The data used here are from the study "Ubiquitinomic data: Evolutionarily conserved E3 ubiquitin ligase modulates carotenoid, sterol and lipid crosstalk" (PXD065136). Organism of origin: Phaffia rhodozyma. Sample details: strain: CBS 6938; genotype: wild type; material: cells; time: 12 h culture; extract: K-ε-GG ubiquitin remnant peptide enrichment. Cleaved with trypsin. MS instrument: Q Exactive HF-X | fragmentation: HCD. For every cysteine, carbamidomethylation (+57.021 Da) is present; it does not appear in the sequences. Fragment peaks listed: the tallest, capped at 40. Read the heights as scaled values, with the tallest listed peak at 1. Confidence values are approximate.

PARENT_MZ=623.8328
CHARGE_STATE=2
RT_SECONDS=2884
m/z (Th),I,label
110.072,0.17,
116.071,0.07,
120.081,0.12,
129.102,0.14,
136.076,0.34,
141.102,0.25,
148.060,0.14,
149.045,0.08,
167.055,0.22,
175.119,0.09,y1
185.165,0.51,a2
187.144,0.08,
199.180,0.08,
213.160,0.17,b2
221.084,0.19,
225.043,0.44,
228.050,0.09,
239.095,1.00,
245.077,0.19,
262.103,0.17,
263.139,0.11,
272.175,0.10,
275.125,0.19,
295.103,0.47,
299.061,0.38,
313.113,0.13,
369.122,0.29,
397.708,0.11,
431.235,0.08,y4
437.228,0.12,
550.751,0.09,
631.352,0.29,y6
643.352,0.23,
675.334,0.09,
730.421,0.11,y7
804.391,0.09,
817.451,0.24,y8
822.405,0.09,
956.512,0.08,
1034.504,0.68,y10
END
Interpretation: IVGCSVSLANAR
Conf.: firm
Modifications: only the fixed ones; Chemical formula: C51H91N17O17S; Monoisotopic mass: 1245.6500 Da; Precursor error: +0.9 ppm; Explained intensity: 26%; Bond coverage: 6 of 11; Protein: RNA helicase (A0A0F7SVN7); Protein's organism: Phaffia rhodozyma; Stretches of unproven order: I1-V2, G3-C4, S7-L8, A9-A11